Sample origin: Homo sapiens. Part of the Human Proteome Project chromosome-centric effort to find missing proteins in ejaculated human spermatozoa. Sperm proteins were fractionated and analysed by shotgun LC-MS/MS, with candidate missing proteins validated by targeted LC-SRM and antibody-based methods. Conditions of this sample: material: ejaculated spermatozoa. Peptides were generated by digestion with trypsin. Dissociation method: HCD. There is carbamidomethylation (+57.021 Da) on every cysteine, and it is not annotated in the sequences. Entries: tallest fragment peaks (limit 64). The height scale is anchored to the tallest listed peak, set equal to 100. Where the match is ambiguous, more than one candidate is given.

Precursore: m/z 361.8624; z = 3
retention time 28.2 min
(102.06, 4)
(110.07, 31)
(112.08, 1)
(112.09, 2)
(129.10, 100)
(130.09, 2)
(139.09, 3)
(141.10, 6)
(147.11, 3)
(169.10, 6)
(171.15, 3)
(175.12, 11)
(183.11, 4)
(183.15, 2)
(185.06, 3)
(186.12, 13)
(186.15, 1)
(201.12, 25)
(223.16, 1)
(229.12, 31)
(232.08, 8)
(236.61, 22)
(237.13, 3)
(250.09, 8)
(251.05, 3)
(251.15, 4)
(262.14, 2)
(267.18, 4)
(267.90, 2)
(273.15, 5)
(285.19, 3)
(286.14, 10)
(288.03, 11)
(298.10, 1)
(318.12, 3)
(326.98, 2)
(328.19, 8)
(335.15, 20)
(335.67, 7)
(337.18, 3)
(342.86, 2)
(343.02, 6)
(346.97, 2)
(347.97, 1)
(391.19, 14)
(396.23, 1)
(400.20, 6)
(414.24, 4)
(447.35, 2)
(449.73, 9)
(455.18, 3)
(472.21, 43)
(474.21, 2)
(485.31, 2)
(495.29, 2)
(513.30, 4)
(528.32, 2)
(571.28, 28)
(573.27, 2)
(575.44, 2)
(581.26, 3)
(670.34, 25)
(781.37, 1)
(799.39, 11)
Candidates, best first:
  GKVEVVHCR	very high
PTMs: only the fixed ones
Chemical formula: C45H78N16O13S
Precursor error: -0.1 ppm
Share of listed intensity explained: 64%
Backbone bonds with an ion: 8 of 8
From protein: Cilia- and flagella-associated protein 61 (CFAP61, Q8NHU2)
Position in protein: 9-17
Species: Homo sapiens
Stretches of unproven order: none
Ions assigned: 102.06 = immonium E, 110.07 = immonium H, 112.09 = immonium R-NH3, 169.10 = b2-NH3, 175.12 = y1, 186.12 = b2, 201.12 = int. VE-CO, 229.12 = int. VE, 236.61 = y3++, 237.13 = int. VH, 267.18 = b3-H2O, 285.19 = b3, 286.14 = y4++, 298.10 = int. HC, 318.12 = y2-NH3, 328.19 = int. VEV, 335.15 = y2, 335.67 = y5++, 342.86 = y8+++, 391.19 = y6-H2O++, 396.23 = b4-H2O, 400.20 = y6++, 414.24 = b4, 449.73 = y7++, 455.18 = y3-NH3, 472.21 = y3, 485.31 = a5, 495.29 = b5-H2O, 513.30 = b5, 571.28 = y4, 670.34 = y5, 799.39 = y6